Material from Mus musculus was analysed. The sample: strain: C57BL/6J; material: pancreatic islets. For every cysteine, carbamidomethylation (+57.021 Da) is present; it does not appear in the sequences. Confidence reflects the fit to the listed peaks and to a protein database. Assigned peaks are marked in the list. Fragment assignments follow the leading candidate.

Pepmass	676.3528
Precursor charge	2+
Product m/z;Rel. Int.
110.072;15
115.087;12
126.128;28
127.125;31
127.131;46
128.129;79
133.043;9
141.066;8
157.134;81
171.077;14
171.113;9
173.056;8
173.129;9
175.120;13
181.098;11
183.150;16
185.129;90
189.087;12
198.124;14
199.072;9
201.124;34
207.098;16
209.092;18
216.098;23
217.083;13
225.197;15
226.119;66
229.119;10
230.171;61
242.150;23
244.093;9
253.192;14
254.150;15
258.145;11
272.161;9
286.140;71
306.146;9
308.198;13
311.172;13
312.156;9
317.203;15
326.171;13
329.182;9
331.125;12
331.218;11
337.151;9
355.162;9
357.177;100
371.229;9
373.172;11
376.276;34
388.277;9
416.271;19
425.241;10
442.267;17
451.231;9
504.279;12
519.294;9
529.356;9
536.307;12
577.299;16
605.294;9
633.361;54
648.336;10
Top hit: no confident match